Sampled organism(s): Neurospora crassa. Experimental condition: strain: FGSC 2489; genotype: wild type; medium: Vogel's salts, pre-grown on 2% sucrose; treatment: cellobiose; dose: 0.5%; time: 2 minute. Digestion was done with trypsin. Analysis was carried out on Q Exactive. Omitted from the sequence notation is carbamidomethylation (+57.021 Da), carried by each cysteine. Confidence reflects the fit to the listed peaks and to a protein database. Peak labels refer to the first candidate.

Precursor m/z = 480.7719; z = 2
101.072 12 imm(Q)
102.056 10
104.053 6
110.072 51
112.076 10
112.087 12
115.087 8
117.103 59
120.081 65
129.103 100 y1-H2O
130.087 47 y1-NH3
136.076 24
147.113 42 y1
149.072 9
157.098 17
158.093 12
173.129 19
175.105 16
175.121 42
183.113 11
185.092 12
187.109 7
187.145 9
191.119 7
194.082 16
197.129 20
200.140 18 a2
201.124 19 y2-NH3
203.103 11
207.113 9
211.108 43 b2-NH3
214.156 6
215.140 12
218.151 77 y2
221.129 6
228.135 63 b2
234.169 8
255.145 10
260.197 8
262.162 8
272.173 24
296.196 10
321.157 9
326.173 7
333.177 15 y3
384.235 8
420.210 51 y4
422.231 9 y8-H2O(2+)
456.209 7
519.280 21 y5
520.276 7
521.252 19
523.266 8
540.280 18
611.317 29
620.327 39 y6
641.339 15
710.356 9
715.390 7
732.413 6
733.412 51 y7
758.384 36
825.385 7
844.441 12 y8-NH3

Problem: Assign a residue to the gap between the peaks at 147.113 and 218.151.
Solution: Spacing 71.038 -> alanine (A), residue mass 71.037.

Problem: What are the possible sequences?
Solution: VQLTVSDAK (prob. 99%)

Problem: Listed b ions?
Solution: b2.

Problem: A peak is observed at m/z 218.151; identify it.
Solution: At m/z 218.151: y2, corresponding to the last 2 residues (AK), charge 1+.